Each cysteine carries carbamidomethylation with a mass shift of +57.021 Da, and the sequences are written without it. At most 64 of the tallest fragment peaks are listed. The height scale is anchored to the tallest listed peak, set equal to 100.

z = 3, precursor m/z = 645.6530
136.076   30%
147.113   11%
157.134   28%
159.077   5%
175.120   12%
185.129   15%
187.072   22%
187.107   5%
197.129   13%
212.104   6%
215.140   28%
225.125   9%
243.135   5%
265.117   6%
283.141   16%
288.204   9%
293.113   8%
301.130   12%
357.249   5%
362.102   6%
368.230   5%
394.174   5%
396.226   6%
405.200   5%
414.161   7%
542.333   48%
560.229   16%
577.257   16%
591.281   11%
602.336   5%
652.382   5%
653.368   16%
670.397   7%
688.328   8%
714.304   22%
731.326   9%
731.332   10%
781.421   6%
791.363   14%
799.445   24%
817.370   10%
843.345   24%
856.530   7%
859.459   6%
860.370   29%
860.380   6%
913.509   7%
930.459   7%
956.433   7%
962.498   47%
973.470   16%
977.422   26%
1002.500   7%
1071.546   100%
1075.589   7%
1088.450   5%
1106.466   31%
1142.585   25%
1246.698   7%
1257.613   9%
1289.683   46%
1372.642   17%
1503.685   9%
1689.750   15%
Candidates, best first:
#1 HYMQK(carb)EIYEQPNAIK, very likely, 90%
Chemical formula: C86H131N23O26S
Bonds covered: 9 of 14
Source protein: Glutamine--fructose-6-phosphate aminotransferase [isomerizing] (glmS, A0A330GIN1)
Protein positions: 251-265
Precursor neutral mass: 1933.937 Da
Identified fragments:
m/z 147.113: y1
m/z 542.333: y5
m/z 670.397: y6
m/z 799.445: y7
m/z 962.498: y8
m/z 1075.589: y9
m/z 301.130: b2
m/z 560.229: b4
m/z 731.332: b5
m/z 860.370: b6
m/z 973.470: b7
m/z 653.368: y6-17
m/z 781.421: y7-18
m/z 414.161: b3-18
m/z 714.304: b5-17
m/z 843.345: b6-17
m/z 956.433: b7-17
m/z 283.141: int. PNA
m/z 396.226: int. PNAI
m/z 136.076: imm Y

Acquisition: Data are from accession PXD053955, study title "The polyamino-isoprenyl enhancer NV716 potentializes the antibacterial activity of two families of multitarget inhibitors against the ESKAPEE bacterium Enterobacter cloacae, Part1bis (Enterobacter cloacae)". Material from Enterobacter cloacae was analysed. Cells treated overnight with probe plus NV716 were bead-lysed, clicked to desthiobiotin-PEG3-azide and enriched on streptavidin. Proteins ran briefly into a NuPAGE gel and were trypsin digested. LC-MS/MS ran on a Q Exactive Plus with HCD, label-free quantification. Sample conditions: strain: ATCC 23355; material: cell lysate; extract: streptavidin enrichment of click-labelled proteins. Digest: trypsin. MS/MS acquired on Q Exactive Plus. The software merged each recognised isotope cluster into one peak at charge 1.